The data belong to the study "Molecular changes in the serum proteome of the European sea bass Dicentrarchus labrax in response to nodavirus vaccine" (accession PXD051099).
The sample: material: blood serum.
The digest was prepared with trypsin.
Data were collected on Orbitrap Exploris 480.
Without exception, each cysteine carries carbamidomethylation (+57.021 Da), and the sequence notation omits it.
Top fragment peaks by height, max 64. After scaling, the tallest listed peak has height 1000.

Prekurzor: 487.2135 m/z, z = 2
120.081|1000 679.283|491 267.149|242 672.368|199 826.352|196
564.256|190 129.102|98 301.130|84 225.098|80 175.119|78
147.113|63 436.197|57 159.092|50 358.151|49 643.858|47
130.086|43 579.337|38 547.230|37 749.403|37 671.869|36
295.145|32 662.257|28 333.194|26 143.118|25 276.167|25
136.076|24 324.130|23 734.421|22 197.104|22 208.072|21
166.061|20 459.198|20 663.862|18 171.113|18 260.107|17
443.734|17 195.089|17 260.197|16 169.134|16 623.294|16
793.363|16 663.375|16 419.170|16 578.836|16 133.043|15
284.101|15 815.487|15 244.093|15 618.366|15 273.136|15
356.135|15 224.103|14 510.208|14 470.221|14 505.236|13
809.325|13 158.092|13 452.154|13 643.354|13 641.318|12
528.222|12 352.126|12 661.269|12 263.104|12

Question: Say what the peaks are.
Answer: 175.119 = y1 +R, 276.167 = y2 +T, 436.197 = y3 +C, 564.256 = y4 +Q, 679.283 = y5 +D, 826.352 = y6 +F, 295.145 = b2 +FF, 158.092 = y1-NH3, 419.170 = y3-NH3, 547.230 = y4-NH3, 661.269 = y5-H2O, 662.257 = y5-NH3, 809.325 = y6-NH3, 267.149 = a2, 244.093 = internal-DQ, 263.104 = internal-FD, 120.081 = imm. F, 133.043 = imm. C(cam)

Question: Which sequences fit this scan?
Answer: FFDQCTR, 99%

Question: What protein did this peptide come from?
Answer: Multiple inositol polyphosphate phosphatase 1 (minpp1a, A0A8P4GIA8), residues 208 to 214.

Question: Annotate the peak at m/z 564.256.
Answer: For m/z 564.256, the assignment is y4: the last 4 residues (QCTR), charge 1+.

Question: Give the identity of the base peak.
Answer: The signal at m/z 120.081 corresponds to imm. F, namely the immonium ion of phenylalanine.

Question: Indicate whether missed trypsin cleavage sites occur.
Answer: No.